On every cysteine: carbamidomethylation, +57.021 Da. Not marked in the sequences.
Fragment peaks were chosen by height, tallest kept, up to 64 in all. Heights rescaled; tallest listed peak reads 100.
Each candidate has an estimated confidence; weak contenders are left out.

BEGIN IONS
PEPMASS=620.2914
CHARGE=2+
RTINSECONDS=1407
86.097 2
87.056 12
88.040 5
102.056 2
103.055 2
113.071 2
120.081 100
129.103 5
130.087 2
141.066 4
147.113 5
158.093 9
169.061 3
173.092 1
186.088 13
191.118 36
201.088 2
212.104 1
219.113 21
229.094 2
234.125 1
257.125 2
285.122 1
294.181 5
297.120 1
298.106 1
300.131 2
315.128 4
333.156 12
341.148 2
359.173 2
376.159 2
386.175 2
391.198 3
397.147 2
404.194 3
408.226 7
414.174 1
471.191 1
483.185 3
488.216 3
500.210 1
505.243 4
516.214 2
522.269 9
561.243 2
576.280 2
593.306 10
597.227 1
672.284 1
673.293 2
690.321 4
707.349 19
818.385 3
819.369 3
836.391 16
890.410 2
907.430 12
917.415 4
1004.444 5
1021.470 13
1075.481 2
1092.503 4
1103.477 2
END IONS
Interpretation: FANAENANNFK (0.99)
Modifications: none; Elemental formula: C54H78N16O18; Calculated monoisotopic mass: 1238.5680 Da; Bonds covered: 10 of 10; From protein: RanBD1 domain-containing protein (FUG_LOCUS133134, A0A4E9DW41); Protein positions: 207-217; Species: Gibberella zeae; Precursor neutral mass: 1238.568 Da
Annotation: 120.081 = F immonium; 191.118 = a2; 219.113 = b2; 707.349 = y6; 836.391 = y7; 1021.470 = y9; 186.088 = internal AN; 907.430 = y8; 333.156 = b3; 87.056 = N immonium; 593.306 = y5; 158.093 = internal AN-CO; 522.269 = y4; 408.226 = y3; 294.181 = y2; 129.103 = y1-H2O; 147.113 = y1; 1004.444 = y9-NH3; 505.243 = y4-NH3; 690.321 = y6-NH3; 315.128 = internal NAE; 1092.503 = y10; 818.385 = y7-H2O; 819.369 = y7-NH3; 404.194 = b4; 391.198 = y3-NH3; 257.125 = internal ANA; 130.087 = y1-NH3; 1075.481 = y10-NH3; 201.088 = internal AE; 576.280 = y5-NH3; 890.410 = y8-NH3; 102.056 = E immonium; 229.094 = internal NN; 300.131 = internal NAN; 516.214 = b5-NH3; 297.120 = internal NAE-H2O; 173.092 = internal AE-CO; 414.174 = internal NANN

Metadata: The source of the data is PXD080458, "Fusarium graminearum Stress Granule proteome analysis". Source species: Fusarium graminearum. Experimental condition: extract: stress granule-enriched fraction. The proteins were cleaved with trypsin. Note that the instrument was Q Exactive.